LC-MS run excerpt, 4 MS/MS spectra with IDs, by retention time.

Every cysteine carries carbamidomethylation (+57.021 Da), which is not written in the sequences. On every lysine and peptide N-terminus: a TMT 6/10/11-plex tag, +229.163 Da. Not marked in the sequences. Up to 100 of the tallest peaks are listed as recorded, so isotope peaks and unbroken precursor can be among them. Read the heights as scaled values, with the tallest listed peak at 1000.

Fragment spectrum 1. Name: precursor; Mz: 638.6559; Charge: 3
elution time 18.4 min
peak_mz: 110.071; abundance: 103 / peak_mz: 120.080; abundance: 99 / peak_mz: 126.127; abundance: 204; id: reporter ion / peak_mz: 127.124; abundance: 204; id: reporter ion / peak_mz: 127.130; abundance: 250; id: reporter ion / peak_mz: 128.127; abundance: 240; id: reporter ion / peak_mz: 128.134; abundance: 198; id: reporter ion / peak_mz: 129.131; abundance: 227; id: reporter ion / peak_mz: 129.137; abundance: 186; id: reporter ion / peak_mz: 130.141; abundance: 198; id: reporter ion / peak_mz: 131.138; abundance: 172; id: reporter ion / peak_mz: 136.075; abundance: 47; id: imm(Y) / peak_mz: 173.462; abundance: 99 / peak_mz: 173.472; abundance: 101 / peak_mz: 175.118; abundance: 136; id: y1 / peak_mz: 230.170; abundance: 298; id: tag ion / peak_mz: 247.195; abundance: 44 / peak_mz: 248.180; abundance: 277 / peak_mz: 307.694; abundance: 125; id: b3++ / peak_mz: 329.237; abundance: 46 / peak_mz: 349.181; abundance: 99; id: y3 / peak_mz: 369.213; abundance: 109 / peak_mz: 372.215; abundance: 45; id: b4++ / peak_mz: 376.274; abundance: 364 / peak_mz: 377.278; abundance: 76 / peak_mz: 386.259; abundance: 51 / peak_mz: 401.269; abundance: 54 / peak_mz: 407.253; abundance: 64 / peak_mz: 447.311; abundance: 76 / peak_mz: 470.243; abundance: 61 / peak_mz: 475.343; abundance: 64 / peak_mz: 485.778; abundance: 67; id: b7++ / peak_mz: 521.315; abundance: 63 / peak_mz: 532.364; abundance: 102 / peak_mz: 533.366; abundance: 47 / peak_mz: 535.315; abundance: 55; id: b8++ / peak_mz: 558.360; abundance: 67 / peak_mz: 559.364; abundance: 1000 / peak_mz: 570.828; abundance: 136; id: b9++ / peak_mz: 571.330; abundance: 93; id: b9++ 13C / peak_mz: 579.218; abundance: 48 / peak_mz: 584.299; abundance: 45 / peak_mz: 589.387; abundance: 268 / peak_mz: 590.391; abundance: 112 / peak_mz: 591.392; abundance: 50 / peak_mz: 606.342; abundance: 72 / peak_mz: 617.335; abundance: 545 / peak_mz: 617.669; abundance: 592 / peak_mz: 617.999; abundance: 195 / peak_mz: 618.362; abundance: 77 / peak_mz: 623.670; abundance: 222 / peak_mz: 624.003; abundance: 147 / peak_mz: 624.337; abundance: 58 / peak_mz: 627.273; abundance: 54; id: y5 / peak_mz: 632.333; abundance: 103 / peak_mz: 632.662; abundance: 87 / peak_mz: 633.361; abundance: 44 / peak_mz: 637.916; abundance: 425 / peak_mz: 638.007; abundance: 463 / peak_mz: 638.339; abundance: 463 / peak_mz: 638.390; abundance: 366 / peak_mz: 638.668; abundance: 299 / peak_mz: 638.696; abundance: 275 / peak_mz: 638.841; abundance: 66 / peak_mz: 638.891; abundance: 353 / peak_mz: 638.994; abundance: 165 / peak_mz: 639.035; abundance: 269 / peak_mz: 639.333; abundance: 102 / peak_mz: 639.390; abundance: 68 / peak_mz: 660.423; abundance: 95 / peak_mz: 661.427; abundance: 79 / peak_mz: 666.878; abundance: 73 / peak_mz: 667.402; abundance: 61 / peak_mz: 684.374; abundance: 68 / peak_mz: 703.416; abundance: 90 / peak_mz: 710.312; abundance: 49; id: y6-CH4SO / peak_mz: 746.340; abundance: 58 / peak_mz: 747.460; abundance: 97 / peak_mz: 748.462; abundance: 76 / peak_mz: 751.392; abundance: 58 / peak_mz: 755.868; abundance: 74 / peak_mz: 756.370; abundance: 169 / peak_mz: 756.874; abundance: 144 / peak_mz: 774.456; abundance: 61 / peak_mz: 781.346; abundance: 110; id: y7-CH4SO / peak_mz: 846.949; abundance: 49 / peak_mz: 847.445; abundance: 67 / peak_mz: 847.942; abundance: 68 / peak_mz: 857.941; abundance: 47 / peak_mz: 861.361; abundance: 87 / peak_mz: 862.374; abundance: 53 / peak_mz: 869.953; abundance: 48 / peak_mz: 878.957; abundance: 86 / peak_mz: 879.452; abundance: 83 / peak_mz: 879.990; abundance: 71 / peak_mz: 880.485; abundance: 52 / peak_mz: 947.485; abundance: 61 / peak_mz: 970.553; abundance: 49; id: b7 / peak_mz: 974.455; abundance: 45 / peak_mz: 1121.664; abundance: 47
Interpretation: RLDELGGVAM(+15.99)YDSSR, 0.90
Elemental formula: C77[13C]4H133N22[15N]O28S | Order not fixed by the main ion series: R1-D3, L5-G7, Y11-D12

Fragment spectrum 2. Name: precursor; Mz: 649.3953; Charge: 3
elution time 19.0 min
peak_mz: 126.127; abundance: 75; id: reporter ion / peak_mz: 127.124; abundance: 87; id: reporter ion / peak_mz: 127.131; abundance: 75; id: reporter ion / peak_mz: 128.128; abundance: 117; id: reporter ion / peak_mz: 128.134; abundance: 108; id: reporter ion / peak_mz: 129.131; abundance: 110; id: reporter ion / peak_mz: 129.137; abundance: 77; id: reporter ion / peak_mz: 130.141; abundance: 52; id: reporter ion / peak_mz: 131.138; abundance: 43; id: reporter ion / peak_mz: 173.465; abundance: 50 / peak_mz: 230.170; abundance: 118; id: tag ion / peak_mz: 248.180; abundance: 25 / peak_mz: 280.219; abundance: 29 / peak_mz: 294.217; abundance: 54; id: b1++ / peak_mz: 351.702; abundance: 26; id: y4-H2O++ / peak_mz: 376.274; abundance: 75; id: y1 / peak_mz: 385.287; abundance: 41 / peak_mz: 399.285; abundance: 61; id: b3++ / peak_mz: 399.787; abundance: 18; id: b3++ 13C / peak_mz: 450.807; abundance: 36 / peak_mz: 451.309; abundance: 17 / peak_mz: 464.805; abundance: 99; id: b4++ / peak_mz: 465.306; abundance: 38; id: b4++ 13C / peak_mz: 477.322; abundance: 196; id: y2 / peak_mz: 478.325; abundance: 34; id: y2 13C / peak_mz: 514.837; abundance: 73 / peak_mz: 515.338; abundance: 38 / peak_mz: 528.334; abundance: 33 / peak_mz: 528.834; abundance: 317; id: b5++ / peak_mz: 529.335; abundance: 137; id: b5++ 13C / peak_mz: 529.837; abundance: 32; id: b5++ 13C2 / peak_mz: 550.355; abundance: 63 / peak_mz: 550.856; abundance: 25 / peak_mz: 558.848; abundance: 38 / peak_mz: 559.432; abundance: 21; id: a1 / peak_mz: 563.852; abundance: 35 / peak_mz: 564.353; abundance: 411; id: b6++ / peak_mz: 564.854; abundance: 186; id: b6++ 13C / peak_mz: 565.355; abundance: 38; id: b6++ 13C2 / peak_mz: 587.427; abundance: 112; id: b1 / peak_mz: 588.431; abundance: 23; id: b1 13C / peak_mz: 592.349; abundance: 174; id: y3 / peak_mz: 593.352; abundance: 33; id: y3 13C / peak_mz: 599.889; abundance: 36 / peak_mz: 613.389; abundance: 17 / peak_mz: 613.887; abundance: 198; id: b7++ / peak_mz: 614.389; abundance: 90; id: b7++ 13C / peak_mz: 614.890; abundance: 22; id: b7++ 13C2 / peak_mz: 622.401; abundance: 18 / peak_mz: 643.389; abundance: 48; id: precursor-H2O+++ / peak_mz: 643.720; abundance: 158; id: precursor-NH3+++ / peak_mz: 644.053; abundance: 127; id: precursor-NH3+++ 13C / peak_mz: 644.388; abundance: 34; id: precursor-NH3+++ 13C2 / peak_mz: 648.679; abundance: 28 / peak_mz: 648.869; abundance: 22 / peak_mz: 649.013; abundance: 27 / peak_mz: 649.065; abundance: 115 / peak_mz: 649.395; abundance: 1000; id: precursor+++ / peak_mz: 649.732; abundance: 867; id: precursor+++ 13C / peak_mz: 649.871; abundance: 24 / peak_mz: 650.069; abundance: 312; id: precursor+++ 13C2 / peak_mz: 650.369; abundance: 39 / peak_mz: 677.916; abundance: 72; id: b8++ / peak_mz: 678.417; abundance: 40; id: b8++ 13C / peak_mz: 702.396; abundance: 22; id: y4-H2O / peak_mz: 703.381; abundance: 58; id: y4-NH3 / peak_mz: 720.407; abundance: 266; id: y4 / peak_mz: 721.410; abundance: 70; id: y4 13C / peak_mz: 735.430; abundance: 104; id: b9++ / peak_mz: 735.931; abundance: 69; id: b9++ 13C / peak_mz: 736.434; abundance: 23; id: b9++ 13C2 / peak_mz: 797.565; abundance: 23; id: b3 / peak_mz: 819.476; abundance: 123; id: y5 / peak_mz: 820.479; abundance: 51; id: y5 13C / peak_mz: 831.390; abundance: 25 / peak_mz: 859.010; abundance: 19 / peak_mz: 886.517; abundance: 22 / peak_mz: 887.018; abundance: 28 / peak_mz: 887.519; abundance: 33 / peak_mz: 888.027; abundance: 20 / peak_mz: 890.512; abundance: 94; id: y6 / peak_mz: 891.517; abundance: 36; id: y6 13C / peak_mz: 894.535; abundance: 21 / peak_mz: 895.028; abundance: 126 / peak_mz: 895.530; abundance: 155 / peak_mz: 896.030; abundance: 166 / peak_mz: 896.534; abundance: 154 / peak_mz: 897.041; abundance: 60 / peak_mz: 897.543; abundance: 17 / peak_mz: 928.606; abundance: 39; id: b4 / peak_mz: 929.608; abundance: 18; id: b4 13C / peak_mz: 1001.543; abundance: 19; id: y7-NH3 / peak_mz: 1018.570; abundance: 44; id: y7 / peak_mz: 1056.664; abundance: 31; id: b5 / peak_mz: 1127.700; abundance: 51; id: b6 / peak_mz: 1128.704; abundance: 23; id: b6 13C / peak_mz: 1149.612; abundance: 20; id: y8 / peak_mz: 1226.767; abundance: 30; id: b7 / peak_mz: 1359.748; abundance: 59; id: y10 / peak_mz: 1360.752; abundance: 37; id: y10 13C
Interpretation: KPLMQAVQDTK, 0.99
Elemental formula: C78[13C]12H155N18[15N]3O23S | Order not fixed by the main ion series: P2-L3

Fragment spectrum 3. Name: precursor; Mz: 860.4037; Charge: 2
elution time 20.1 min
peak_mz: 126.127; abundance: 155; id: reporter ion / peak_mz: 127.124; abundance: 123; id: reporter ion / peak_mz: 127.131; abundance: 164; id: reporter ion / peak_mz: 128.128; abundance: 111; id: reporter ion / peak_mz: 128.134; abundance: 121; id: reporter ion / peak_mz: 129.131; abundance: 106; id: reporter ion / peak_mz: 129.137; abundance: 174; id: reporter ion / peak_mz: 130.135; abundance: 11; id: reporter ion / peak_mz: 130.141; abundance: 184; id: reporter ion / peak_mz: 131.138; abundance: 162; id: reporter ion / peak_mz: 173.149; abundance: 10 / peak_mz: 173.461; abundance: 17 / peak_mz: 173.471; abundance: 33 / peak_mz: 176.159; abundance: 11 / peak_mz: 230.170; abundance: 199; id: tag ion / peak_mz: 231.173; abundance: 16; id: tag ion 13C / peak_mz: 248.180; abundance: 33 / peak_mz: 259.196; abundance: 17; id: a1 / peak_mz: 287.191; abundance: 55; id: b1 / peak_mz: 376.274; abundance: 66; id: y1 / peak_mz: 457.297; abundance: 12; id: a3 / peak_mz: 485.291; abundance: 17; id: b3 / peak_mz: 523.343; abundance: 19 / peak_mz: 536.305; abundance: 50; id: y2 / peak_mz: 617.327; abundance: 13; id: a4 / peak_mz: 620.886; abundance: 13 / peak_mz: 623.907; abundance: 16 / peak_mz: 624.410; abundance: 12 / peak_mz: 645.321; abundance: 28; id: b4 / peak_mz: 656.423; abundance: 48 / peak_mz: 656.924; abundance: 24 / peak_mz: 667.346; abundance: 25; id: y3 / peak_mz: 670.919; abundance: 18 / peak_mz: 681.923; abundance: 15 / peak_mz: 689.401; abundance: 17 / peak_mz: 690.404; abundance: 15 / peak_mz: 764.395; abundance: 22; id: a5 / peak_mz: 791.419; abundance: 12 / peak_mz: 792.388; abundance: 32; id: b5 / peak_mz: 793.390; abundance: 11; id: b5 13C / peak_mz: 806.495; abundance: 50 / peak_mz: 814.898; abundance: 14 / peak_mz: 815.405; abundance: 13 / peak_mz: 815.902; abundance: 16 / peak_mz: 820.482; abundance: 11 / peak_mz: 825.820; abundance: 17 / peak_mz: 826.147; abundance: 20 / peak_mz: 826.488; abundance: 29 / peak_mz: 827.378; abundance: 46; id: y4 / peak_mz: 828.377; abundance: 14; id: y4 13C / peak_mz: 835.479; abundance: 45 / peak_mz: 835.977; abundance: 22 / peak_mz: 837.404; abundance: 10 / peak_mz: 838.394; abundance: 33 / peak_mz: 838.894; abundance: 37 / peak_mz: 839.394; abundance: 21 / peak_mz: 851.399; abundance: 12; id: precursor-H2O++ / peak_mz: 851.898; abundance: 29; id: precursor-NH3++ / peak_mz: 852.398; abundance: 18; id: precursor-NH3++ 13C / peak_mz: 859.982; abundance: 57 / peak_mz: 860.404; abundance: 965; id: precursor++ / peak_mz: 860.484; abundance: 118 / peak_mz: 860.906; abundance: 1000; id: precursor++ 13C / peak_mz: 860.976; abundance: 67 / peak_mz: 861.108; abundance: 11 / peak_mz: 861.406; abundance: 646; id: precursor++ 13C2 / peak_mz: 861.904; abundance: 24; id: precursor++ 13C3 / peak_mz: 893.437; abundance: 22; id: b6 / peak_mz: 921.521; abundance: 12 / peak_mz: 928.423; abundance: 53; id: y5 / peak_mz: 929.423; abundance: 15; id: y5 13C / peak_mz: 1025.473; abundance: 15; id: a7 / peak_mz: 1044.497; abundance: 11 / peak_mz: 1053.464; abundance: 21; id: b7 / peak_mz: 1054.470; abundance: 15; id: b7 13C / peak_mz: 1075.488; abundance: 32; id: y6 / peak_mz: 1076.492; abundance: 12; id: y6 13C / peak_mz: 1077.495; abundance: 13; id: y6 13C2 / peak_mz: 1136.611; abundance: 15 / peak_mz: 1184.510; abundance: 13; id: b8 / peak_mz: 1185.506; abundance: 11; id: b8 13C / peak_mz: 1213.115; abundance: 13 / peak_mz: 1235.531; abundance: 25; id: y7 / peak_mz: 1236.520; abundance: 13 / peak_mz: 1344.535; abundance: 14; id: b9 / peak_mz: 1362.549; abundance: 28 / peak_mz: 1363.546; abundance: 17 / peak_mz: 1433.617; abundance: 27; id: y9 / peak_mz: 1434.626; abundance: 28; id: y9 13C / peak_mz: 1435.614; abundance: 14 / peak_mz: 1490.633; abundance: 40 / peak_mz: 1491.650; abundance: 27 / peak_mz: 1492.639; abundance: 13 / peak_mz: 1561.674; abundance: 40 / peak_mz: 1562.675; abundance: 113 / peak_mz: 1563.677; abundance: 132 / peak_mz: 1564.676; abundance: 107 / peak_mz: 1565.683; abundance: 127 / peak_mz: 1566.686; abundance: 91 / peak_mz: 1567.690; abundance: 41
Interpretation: GPTCFTCMCK, 0.99
Elemental formula: C66[13C]8H120N16[15N]2O20S4 | Order not fixed by the main ion series: P2-T3

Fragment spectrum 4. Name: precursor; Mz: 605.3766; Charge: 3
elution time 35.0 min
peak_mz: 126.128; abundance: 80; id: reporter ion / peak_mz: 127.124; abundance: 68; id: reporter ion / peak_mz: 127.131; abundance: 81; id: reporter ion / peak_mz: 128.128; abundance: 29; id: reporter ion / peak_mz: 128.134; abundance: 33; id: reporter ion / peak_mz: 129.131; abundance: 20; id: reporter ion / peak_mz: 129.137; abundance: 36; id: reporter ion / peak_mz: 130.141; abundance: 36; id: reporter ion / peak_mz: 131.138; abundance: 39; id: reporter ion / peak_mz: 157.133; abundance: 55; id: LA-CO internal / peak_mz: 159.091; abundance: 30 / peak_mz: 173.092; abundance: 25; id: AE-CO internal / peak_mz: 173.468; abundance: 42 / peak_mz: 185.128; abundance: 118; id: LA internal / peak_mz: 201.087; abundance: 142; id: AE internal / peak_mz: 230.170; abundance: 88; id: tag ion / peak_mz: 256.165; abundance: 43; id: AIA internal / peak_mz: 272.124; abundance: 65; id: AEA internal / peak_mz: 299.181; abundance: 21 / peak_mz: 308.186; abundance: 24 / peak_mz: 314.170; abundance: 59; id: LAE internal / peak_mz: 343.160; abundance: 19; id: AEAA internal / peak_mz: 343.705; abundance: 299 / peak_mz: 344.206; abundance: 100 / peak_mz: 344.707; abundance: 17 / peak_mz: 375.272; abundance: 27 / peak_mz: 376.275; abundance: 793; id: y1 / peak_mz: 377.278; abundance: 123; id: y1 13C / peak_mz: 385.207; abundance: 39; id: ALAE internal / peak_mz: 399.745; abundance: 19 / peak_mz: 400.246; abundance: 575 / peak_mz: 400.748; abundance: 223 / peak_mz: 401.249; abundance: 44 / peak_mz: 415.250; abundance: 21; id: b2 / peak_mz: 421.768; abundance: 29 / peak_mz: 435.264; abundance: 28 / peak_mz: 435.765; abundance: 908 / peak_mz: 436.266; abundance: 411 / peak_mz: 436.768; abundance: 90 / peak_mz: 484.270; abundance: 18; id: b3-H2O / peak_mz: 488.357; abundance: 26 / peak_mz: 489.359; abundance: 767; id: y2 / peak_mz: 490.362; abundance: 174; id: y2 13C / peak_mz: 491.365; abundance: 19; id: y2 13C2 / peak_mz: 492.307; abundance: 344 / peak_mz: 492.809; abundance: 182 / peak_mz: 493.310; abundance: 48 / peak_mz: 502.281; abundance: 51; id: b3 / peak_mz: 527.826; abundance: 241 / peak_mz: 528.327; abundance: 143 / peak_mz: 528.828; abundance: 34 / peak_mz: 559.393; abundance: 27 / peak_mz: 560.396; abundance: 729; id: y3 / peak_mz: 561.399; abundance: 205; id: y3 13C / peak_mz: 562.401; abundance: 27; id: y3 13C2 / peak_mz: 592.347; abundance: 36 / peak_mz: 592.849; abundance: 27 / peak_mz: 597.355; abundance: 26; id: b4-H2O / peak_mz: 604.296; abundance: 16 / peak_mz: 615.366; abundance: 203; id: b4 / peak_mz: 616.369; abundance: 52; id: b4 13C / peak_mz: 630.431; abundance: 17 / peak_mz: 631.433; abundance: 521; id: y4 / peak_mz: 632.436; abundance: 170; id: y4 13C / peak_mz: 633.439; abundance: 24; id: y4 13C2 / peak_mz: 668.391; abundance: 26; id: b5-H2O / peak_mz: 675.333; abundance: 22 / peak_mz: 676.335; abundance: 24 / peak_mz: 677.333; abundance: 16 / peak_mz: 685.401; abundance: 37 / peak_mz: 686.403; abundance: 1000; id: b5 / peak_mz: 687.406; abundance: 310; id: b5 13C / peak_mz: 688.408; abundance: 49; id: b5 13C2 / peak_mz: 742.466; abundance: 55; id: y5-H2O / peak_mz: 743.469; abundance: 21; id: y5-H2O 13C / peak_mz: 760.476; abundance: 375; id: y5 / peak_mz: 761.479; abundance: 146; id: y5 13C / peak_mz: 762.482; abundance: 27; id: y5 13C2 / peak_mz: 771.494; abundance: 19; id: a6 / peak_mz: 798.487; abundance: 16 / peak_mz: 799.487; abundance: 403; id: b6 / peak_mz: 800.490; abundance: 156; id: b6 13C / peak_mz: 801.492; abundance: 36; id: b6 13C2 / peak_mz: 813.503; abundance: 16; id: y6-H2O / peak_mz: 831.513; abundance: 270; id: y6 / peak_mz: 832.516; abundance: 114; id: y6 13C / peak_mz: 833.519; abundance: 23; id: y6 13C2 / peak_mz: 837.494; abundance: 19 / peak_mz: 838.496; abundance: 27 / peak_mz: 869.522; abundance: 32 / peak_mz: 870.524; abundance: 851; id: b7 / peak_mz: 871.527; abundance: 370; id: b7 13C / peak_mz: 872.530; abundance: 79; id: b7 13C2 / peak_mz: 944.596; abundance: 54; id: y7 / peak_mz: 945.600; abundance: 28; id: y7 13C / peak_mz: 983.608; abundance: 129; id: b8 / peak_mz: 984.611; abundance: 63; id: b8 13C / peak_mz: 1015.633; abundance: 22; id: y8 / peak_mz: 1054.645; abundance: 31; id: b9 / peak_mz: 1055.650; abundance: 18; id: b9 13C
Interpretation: NASLAIALAEAALK, 0.99
Elemental formula: C76[13C]8H146N18[15N]2O23 | Order not fixed by the main ion series: N1-A2

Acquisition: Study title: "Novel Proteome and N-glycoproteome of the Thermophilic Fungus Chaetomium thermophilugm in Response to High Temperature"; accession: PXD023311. The sample was prepared from Thermochaetoides thermophila. Recorded for this sample: strain: CGMCC 3.17990; material: mycelium; medium: CCM medium; time: 3 days growth; temperature: 30, 50 and 55 °C mixed in one TMT set; fraction: 2. Proteolysis: trypsin. MS/MS on Q Exactive Plus, fragmentation by HCD.